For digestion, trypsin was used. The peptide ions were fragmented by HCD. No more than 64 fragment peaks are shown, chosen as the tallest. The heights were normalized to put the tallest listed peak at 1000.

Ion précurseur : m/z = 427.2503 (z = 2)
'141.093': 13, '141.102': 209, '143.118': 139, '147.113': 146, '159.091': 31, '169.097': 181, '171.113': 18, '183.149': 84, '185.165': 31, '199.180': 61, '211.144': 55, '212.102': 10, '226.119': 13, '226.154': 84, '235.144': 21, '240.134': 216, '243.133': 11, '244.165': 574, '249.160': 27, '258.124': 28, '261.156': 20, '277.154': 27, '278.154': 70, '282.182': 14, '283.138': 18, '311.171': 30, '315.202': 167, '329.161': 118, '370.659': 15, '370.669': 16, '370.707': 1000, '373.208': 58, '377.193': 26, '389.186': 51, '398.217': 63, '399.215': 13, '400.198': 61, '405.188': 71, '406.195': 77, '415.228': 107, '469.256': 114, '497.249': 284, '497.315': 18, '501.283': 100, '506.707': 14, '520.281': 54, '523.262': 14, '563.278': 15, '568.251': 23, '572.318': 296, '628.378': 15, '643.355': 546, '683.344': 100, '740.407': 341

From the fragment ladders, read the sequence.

Precursor m/z 427.2503 at 2+ works out to 852.486 Da neutral mass.

From the C-terminus, the y series, with water plus one proton (19.018) as its origin:
y1 147.113: +128.095 = K
y2 244.165: +97.052 = P
y3 315.202: +71.037 = A
y4 501.283: +186.081 = W
y5 572.318: +71.035 = A
y6 643.355: +71.037 = A
y7 740.407: +97.052 = P
Delta mass, final y ion to intact peptide (MH+): 113.09 = L/I

b series, reading in from the N-terminus, initial value a proton (1.007):
b2 211.144: +210.137 = a gap consistent with L/I + P
b3 282.182: +71.038 = A

The assignment is IPAAWAPK, and calculation gives its mass as 852.486 Da. These steps cannot tell L from I.

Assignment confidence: near certain
Fragment assignments:
internal-PA-28: 141.102
y1: 147.113
imm. W: 159.091
internal-PA: 169.097
a2: 183.149
b2: 211.144
y2-18: 226.154
internal-PAA: 240.134
y2: 244.165
internal-AW: 258.124
b3: 282.182
y3: 315.202
internal-AAW: 329.161
y7^2+: 370.707
internal-AAWA: 400.198
internal-PAAWA: 497.249
y4: 501.283
y5: 572.318
y6: 643.355
y7: 740.407